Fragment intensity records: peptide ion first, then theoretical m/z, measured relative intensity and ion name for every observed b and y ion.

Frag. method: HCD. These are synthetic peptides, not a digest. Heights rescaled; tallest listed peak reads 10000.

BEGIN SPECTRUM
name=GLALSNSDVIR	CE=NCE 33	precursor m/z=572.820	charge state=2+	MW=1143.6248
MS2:
#1 790.4053  10000 = y7
#2 242.1499  5898 = b3
#3 171.1128  4800 = b2
#4 903.4894  3101 = y8
#5 703.3734  2500 = y6
#6 974.5266  2300 = y9
#7 589.3304  1200 = y5
#8 387.2714  1000 = y3
#9 175.1190  800 = y1
#10 502.2984  500 = y4
#11 288.2030  400 = y2
#12 355.2340  200 = b4
#13 452.2484  200 = y8++
#14 442.2660  100 = b5
END SPECTRUM

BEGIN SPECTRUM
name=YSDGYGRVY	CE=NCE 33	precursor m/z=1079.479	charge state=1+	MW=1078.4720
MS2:
#1 714.3569  10000 = y6
#2 799.3369  1801 = b7
#3 916.4159  1801 = y8
#4 898.4053  600 = b8
#5 423.1510  400 = b4
#6 829.3839  400 = y7
#7 281.1496  200 = y2
#8 494.2722  200 = y4
#9 586.2144  200 = b5
#10 251.1026  100 = b2
#11 437.2507  100 = y3
#12 657.3355  100 = y5
END SPECTRUM

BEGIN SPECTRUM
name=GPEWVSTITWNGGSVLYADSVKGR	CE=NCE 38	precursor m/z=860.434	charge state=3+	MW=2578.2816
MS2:
#1 546.3358  10000 = y5
#2 895.4632  9302 = y8
#3 175.1190  7402 = y1
#4 155.0815  7300 = b2
#5 284.1241  6699 = b3
#6 1008.5472  4600 = y9
#7 1308.6907  4299 = y13
#8 732.3999  4199 = y7
#9 1422.7335  3701 = y14
#10 661.3628  3101 = y6
#11 232.1404  2500 = y2
#12 360.2354  2300 = y3
#13 569.2719  2300 = b5
#14 1251.6692  2100 = y12
#15 470.2034  1899 = b4
#16 971.4833  1300 = b9
#17 1194.6477  1100 = y11
#18 1148.5897  1000 = y21++
END SPECTRUM

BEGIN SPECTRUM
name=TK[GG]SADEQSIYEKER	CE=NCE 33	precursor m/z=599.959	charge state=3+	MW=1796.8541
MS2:
#1 724.3624  10000 = y5
#2 727.8416  5098 = y12++
#3 924.4785  5000 = y7
#4 561.2991  2700 = y4
#5 837.4465  2600 = y6
#6 432.2565  1600 = y3
#7 344.1928  1400 = b2
#8 175.1190  1300 = y1
#9 746.3315  1300 = b6
#10 961.4221  1200 = b8
#11 617.2889  1000 = b5
#12 684.3255  900 = y11++
#13 1052.5371  900 = y8
#14 648.8069  800 = y10++
#15 362.6848  700 = y5++
#16 591.2935  600 = y9++
#17 304.1616  500 = y2
#18 309.1481  500 = b5++
#19 373.6694  500 = b6++
#20 462.7429  400 = y7++
#21 526.7722  400 = y8++
#22 848.9105  400 = y13++
#23 1181.5797  400 = y9
#24 1296.6067  400 = y10
#25 431.2249  300 = b3
END SPECTRUM

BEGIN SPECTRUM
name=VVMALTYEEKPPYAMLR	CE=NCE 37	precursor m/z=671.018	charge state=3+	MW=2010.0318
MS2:
#1 847.4495  10000 = y7
#2 199.1441  3101 = b2
#3 750.3967  1700 = y6
#4 975.5444  1500 = y8
#5 1104.5870  1400 = y9
#6 1233.6296  1300 = y10
#7 175.1190  1100 = y1
#8 424.2284  1100 = y7++
#9 1396.6930  900 = y11
#10 330.1846  600 = b3
#11 1497.7406  500 = y12
#12 401.2217  400 = b4
#13 375.7020  300 = y6++
#14 490.2806  300 = y4
#15 653.3439  300 = y5
#16 749.3740  300 = y12++
#17 841.4346  300 = y14++
#18 907.4594  300 = b8
#19 419.2435  200 = y3
#20 488.2758  200 = y8++
#21 698.8501  200 = y11++
#22 805.9160  200 = y13++
#23 906.9548  200 = y15++
#24 288.2030  100 = y2
#25 796.9051  100 = b14++
END SPECTRUM